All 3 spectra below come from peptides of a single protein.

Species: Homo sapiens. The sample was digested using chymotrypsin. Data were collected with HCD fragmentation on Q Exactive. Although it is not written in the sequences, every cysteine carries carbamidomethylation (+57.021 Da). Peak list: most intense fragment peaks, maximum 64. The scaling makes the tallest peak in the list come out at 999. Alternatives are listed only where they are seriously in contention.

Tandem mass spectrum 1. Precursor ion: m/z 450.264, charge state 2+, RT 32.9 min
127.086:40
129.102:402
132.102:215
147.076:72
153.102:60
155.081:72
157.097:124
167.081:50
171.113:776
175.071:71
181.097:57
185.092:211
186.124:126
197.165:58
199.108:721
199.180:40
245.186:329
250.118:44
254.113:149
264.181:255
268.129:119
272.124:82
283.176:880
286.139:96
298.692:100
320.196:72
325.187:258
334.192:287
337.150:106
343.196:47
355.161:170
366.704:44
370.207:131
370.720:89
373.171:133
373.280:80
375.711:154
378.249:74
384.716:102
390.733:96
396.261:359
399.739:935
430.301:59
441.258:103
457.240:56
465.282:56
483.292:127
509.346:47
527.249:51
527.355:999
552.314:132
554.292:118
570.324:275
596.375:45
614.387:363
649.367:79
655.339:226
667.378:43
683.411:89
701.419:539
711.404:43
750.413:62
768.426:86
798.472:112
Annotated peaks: y(1) +L (132.102) | y(2) +L (245.186) | y(3) +K (373.280) | y(4) +G (430.301) | y(5) +P (527.355) | y(5)^2 (264.181) | y(6) +S (614.387) | y(7) +S (701.419) | y(8) +P (798.472) | y(8)^2 (399.739) | b(2) +TP (199.108) | b(3) +S (286.139) | b(4) +S (373.171) | b(6) +PG (527.249) | b(7) +K (655.339) | b(8) +L (768.426) | b(8)^2 (384.716) | y(6)-18 (596.375) | y(6)-18^2 (298.692) | y(7)-18 (683.411) | y(8)-18^2 (390.733) | b(2)-18 (181.097) | b(3)-18 (268.129) | b(4)-18 (355.161) | b(8)-18 (750.413) | b(8)-18^2 (375.711) | a(2) (171.113) | parent-18^2 (441.258) | internal-PG-28 (127.086) | internal-SS-28 (147.076) | internal-PG (155.081) | internal-PS-28 (157.097) | internal-PS-18 (167.081) | internal-SS (175.071) | internal-PS (185.092) | internal-GK (186.124) | internal-PSS-18 (254.113) | internal-PSS (272.124) | internal-PGK (283.176) | internal-SPGK (370.207) | internal-PGKL (396.261) | internal-PSSPGK (554.292)
Best match: TPSSPGKLL (confidence 99%)

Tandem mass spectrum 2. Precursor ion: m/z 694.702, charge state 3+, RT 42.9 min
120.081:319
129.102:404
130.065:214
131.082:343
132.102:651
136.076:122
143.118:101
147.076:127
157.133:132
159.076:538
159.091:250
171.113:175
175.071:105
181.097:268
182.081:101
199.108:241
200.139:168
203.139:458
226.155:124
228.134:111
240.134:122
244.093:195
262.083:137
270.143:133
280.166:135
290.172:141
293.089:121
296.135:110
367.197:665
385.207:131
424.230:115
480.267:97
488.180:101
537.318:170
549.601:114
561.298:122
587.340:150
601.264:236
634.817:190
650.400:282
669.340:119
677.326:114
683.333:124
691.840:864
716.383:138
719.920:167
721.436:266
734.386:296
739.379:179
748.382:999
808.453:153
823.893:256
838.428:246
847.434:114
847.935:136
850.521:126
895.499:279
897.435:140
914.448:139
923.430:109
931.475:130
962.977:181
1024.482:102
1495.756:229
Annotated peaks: y(1) +L (132.102) | y(2) +A (203.139) | y(3) +S (290.172) | y(6) +PTV (587.340) | b(2) +SA (159.076) | b(3) +H (296.135) | b(4) +K (424.230) | b(5) +I (537.318) | b(6) +I (650.400) | b(7) +A (721.436) | b(9) +SS (895.499) | b(11)^2 +PE (561.298) | b(12)^2 +M(ox) (634.817) | b(13)^2 +N (691.840) | b(14) +L (1495.756) | b(14)^2 (748.382) | b(16)^2 +PT (847.434) | b(13)-17^2 (683.333) | b(14)-18^2 (739.379) | b(16)-18^2 (838.428) | b(18)-18^2 (931.475) | a(2) (131.082) | internal-SS-28 (147.076) | internal-PT-28 (171.113) | internal-SS (175.071) | internal-PT-18 (181.097) | internal-PT (199.108) | internal-NL-28 (200.139) | internal-NL (228.134) | internal-M(ox)N (262.083) | internal-PTVS (385.207) | internal-PEM(ox)N (488.180) | internal-PEM(ox)NL (601.264) | b(16)^2 iso1 (847.935)
Best match: SAHKIIASSPEM(ox)NLPTVSAL (confidence 99%)

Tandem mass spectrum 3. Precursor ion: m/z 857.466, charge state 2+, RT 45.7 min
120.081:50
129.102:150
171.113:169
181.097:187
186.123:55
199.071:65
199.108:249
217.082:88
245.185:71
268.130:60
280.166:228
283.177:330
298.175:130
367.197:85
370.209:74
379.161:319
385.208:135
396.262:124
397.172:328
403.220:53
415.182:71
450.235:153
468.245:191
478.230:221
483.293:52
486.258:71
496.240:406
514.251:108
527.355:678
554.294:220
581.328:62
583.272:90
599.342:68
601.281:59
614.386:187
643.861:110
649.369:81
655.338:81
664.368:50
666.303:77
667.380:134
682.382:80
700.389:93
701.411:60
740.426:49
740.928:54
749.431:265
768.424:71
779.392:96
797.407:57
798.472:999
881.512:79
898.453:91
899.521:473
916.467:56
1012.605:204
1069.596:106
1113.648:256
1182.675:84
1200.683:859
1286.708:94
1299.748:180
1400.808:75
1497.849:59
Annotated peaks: y(2) +LL (245.185) | y(5) +PGK (527.355) | y(6) +S (614.386) | y(7) +S (701.411) | y(8) +P (798.472) | y(9) +T (899.521) | y(10) +L (1012.605) | y(11) +T (1113.648) | y(12) +S (1200.683) | y(13) +V (1299.748) | y(14) +T (1400.808) | y(15) +P (1497.849) | y(15)^2 (749.431) | b(2) +ES (217.082) | b(4) +PT (415.182) | b(5) +V (514.251) | b(6) +S (601.281) | b(9) +TLT (916.467) | y(9)-18 (881.512) | y(12)-18 (1182.675) | y(15)-18^2 (740.426) | b(2)-18 (199.071) | b(4)-18 (397.172) | b(5)-18 (496.240) | b(6)-18 (583.272) | b(8)-18 (797.407) | b(9)-18 (898.453) | a(5) (486.258) | internal-PT-28 (171.113) | internal-PT-18 (181.097) | internal-GK (186.123) | internal-PT (199.108) | internal-PTV-18 (280.166) | internal-PGK (283.177) | internal-PTV (298.175) | internal-SPGK (370.209) | internal-SPTV (385.208) | internal-PGKL (396.262) | internal-STLT (403.220) | internal-PSSPGK (554.294) | internal-PTVSTL (599.342) | y(15)-18^2 iso1 (740.928)
Best match: ESPTVSTLTPSSPGKLL (confidence 99%)

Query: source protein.
Pyrroline-5-carboxylate reductase 2 (PYCR2, Q96C36).

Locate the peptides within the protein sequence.
SAHKIIASSPEMNLPTVSAL (26-45), ESPTVSTLTPSSPGKLL (293-309), TPSSPGKLL (301-309).

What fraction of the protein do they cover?
That is 37 of 320 residues, so 12%.